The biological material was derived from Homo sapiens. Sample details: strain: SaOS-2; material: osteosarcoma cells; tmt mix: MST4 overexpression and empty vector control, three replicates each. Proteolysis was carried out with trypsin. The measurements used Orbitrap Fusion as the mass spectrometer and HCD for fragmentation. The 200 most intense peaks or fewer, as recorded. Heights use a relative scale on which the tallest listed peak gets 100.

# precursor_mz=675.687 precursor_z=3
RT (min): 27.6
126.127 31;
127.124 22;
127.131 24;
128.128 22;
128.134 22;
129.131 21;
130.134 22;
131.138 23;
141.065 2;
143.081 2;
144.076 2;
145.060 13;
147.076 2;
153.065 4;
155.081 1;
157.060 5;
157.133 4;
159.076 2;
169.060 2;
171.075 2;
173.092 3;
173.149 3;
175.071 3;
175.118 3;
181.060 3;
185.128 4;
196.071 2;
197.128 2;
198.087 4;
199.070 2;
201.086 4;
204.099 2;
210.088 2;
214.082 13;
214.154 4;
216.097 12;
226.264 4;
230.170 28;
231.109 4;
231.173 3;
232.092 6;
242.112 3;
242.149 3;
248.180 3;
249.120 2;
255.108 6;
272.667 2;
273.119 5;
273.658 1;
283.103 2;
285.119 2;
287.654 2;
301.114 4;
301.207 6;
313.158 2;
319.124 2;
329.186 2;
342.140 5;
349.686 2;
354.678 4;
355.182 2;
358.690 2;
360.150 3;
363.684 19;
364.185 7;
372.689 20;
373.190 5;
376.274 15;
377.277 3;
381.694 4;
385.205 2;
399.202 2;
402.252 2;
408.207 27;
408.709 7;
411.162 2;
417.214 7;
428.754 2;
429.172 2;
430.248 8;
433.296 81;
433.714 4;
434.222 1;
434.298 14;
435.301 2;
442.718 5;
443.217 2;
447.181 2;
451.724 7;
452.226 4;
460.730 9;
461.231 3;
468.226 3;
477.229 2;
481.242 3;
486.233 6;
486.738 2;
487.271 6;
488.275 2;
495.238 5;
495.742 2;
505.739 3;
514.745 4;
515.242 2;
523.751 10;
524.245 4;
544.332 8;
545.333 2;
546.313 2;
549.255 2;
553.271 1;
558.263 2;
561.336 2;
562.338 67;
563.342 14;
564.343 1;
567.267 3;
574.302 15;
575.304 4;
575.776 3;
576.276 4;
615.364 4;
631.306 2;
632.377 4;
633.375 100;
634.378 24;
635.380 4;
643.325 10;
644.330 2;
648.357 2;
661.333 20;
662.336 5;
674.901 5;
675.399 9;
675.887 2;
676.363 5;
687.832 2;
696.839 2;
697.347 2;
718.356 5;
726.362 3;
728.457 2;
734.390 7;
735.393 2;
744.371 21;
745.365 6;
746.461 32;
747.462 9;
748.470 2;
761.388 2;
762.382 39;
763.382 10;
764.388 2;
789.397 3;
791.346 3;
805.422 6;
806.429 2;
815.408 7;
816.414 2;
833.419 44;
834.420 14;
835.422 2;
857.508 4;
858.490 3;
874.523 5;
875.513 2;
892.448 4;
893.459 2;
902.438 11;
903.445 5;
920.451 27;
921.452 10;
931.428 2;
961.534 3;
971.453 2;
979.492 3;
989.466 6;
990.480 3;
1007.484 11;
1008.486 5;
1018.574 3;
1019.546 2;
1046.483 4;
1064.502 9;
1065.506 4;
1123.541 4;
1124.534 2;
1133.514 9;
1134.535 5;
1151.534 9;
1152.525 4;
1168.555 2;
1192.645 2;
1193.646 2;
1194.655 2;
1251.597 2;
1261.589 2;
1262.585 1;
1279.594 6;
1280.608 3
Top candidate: (+229.16)-AEGSSTASSGSQLAEGK(+229.16)
Probability correct: 99%
Modified residues: a TMT 6/10/11-plex tag on the N-terminus and a TMT 6/10/11-plex tag on K17; Formula: C77[13C]8H143N21[15N]2O33; Matched intensity: 74%; Bond coverage: 16 of 16; Neutral mass: 2024.039 Da; Stretches of unproven order: none
Peaks accounted for:
y4: 633.38
y2: 433.30
y3: 562.34
b7: 833.42
b6: 762.38
y5: 746.46
tag reporter: 126.13
tag ion: 230.17
b8: 920.45
y4+i: 634.38
tag reporter: 127.13
tag reporter: 131.14
tag reporter: 130.13
tag reporter: 127.12
tag reporter: 128.13
tag reporter: 128.13
tag reporter: 129.13
b6-H2O: 744.37
b5: 661.33
y1: 376.27
b4: 574.30
y3+i: 563.34
y2+i: 434.30
b7+i: 834.42
int GSS-H2O: 214.08
int GS: 145.06
int SQ: 216.10
b8-H2O: 902.44
b9: 1007.48
b6+i: 763.38
b5-H2O: 643.33
b8+i: 921.45
b10: 1064.50
y5+i: 747.46
b11: 1151.53
y3-H2O: 544.33
b2: 430.25
b7-H2O: 815.41
a6: 734.39
int GSS: 232.09
b12: 1279.59
b1: 301.21
int GSQ-H2O: 255.11
b9-H2O: 989.47
b3: 487.27
a7: 805.42
int GSQ: 273.12
b5+i: 662.34
b9+i: 1008.49
y6: 874.52
b8-H2O+i: 903.45
int SS-H2O: 157.06
int SQ-H2O: 198.09
b10+i: 1065.51
y4-H2O: 615.36
b4+i: 575.30
a11: 1123.54
int LA-CO: 157.13
int LA: 185.13
int QL-CO: 214.15
int AE: 201.09
y4+2i: 635.38
b10-H2O: 1046.48
b12+i: 1280.61
int SS: 175.07
int TA: 173.09
a9: 979.49
y8: 1018.57
int SGSQ: 360.15
y15-H2O^2: 789.40
y1+i: 377.28
tag ion+i: 231.17
int QL: 242.15
int AS: 159.08
b7-H2O+i: 816.41
y14-NH3^2: 761.39
a12: 1251.60
b7+2i: 835.42
y6-H2O^2: 428.75
b5-H2O+i: 644.33
y3-H2O^2: 272.67
y10: 1192.65
a7+i: 806.43
y5+2i: 748.47
int SSGS: 319.12
y3-H2O+i: 545.33
b12-H2O: 1261.59
int AS-H2O: 141.07
int SS-CO: 147.08
a6+i: 735.39
y10+2i: 1194.66
a11+i: 1124.53
y2+2i: 435.30
b6+2i: 764.39
b3+i: 488.28
y10+i: 1193.65
a2: 402.25
b12-H2O+i: 1262.59
y3+2i: 564.34
int TA-H2O: 155.08